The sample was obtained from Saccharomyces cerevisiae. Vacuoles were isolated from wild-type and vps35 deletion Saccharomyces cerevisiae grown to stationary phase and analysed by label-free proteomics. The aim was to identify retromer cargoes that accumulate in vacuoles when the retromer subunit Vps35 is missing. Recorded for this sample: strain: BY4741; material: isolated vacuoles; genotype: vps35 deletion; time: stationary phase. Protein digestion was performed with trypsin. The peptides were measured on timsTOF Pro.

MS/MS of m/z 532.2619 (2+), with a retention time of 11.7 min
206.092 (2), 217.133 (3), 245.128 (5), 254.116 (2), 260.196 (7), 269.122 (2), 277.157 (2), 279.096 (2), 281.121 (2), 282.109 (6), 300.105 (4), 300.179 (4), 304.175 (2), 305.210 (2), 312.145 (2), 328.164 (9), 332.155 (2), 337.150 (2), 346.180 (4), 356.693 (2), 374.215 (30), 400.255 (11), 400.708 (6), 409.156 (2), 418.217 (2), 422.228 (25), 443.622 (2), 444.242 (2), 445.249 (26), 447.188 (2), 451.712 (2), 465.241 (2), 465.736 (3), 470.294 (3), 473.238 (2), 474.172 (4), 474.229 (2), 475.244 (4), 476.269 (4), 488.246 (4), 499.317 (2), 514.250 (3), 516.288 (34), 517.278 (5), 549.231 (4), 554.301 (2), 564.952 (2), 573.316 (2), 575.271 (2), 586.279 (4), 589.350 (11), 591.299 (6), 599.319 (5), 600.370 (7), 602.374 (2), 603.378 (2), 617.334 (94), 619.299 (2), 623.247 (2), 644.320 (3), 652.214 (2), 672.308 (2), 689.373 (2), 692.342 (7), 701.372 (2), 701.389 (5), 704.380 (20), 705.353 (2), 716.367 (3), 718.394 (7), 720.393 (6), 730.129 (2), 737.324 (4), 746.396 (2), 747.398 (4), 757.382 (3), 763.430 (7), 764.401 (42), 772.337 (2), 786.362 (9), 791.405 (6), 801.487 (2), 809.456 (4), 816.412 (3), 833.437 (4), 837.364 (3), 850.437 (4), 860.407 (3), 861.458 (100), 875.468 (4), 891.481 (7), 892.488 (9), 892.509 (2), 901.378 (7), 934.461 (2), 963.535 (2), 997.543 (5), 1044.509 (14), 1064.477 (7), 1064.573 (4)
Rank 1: DSPFTAAAQR, very strong
Mods: none
Molecular formula: C45H70N14O16
Precursor error: -0.2 ppm
Intensity explained: 53%
Bonds covered: 6 of 9
Source protein: Nuclear protein STH1/NPS1 (STH1, P32597)
Location: 278-287
Observed mass: 1062.509 Da
Order taken from the database: D1-S2, A8-R10
Explained peaks:
internal PF-CO	217.133
internal PF	245.128
b3-H2O	282.109
y3	374.215
y8-H2O++	422.228
y4	445.249
b4	447.188
y9-H2O++	465.736
internal PFTAA	488.246
y5	516.288
y6-H2O	599.319
y6	617.334
b7-H2O	672.308
y7-H2O	746.396
y7	764.401
y8	861.458